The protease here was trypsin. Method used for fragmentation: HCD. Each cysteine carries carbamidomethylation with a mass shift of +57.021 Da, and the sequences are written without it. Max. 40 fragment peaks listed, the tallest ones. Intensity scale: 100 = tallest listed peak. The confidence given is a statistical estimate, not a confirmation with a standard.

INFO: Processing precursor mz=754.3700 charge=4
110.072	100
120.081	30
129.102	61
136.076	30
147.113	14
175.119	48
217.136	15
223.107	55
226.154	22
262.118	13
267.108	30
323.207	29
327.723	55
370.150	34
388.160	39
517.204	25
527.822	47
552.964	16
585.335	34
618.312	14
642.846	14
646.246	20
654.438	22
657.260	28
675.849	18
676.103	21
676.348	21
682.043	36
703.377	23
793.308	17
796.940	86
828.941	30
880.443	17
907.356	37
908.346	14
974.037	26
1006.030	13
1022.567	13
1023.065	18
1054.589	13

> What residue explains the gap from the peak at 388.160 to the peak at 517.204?
Spacing 129.044 -> glutamate (E), residue mass 129.043.

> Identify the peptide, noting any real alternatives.
SYHEEFNPPKEPM[Oxidation]KDDITGEPLIRR (confidence 99%)

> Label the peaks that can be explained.
175.119 is y1; 654.438 is y5; 327.723 is y5^2+; 527.822 is y9^2+; 585.335 is y10^2+; 642.846 is y11^2+; 828.941 is y14^2+; 552.964 is y14^3+; 1006.030 is y17^2+; 703.377 is y18^3+; 388.160 is b3; 517.204 is b4; 646.246 is b5; 793.308 is b6; 907.356 is b7; 796.940 is y14-CH4SO^2+; 974.037 is y17-CH4SO^2+; 370.150 is b3-H2O; 223.107 is a2; 226.154 is internal PK; 262.118 is internal FN; 267.108 is internal HE; 323.207 is internal PPK; 110.072 is immonium H; 120.081 is immonium F; 136.076 is immonium Y